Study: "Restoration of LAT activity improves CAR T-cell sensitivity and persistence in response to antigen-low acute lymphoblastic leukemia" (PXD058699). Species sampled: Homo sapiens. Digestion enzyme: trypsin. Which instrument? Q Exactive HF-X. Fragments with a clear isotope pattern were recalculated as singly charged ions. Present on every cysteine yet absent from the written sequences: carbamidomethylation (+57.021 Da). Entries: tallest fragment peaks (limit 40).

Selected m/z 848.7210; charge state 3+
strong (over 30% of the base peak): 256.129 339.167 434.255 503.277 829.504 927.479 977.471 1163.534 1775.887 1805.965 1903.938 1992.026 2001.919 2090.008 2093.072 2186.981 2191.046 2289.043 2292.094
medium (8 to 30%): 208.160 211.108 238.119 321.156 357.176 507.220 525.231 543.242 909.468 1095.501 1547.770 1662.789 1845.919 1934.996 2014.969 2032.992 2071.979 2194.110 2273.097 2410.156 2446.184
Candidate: GPTTGEGALDLSDVHS(+79.97)PPK(+4.03)S(+79.97)PEGK(+4.03)
Reliability: highly likely, 95%
Also possible: none
Monoisotopic mass: 2543.1434 Da; Precursor mass error: -0.9 ppm; Explained intensity: 66%; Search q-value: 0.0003; From protein: Centrosomal protein 43 (CEP43, O95684); Location: 141-164
Fragment annotation: y2 at 208.160 | b3-H2O at 238.119 | b3 at 256.129 | b4-H2O at 339.167 | b4 at 357.176 | y4 at 434.255 | y5-H3PO4 at 503.277 | b6-H2O at 525.231 | b6 at 543.242 | y8-H3PO4 at 829.504 | y8-H2O at 909.468 | y8 at 927.479 | y14-H3PO4 at 1547.770 | y15-H3PO4 at 1662.789 | y16-H3PO4 at 1775.887 | b19-H3PO4 at 1845.919 | y18-H3PO4 at 1903.938 | y18 at 2001.919 | y19-H3PO4 at 2032.992 | y20-H3PO4 at 2090.008 | y21-H3PO4 at 2191.046 | y21 at 2289.043 | y22-H3PO4 at 2292.094